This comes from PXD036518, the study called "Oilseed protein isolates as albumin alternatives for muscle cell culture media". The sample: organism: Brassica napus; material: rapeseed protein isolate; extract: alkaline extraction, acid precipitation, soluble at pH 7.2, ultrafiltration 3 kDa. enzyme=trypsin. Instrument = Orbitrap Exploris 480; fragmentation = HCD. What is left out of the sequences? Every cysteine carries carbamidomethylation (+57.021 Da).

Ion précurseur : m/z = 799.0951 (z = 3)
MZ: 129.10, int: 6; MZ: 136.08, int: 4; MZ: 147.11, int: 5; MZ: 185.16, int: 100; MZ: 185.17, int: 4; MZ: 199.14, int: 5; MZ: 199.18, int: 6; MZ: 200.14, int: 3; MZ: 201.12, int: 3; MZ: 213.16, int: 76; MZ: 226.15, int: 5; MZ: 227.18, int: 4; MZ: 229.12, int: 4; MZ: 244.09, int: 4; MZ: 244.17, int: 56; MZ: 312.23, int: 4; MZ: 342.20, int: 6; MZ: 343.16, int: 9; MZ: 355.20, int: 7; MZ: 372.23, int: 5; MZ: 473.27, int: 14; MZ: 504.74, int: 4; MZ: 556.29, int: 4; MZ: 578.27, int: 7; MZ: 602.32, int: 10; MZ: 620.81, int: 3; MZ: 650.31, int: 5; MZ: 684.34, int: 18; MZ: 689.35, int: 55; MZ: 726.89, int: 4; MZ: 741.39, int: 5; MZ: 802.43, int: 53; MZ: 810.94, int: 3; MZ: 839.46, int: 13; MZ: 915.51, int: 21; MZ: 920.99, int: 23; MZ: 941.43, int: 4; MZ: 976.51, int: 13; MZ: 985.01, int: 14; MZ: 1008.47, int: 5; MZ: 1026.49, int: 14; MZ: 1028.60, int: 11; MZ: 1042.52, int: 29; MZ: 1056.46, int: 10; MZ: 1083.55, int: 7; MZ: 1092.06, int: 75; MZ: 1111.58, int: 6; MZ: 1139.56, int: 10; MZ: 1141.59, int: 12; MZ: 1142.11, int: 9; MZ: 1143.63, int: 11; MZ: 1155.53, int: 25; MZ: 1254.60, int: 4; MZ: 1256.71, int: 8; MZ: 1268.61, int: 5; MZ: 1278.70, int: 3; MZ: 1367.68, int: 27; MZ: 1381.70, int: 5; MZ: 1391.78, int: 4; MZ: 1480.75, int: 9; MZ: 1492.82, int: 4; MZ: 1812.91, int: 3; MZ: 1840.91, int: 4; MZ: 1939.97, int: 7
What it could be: no peptide assigned